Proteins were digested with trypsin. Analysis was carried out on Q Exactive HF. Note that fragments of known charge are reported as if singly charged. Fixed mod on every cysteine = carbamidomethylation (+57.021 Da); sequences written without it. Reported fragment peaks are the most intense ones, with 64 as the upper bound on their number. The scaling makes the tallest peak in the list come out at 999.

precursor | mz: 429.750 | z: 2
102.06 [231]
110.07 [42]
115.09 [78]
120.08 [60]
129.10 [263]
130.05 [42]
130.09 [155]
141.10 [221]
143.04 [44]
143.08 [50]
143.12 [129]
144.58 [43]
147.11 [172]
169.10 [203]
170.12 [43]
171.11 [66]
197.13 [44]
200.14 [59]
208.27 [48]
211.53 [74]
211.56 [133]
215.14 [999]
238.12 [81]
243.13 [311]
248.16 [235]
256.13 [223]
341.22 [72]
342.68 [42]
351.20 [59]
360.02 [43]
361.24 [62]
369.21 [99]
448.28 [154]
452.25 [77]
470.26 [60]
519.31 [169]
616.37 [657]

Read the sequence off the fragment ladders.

Precursor m/z 429.750 at 2+ works out to 857.485 Da neutral mass.

From the C-terminus, the y series, with water plus one proton (19.018) as its origin:
y1 147.11: +128.09 = K
y2 248.16: +101.05 = T
y3 361.24: +113.08 = L/I
y4 448.28: +87.04 = S
y5 519.31: +71.03 = A
y6 616.37: +97.06 = P
Remainder from the last y ion to MH+: 242.12 = maybe E + L/I, or K + N; order not shown

These singly charged ions give only part of the sequence: [gap 242.12]PASLTK. L stands for leucine or isoleucine, which have the same mass.

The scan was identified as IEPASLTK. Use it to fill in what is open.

- IE: calculated 242.127, observed 242.12
Calculated mass 857.486 Da; observed 857.485 Da.

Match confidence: 0.99
Matched peaks:
mz,ion
102.06,immonium E
129.10,y1-H2O
130.09,y1-NH3
141.10,internal-PA-CO
147.11,y1
169.10,internal-PA
215.14,a2
238.12,internal-PAS-H2O
243.13,b2
248.16,y2
256.13,internal-PAS
361.24,y3
369.21,internal-PASL
448.28,y4
470.26,internal-PASLT
519.31,y5
616.37,y6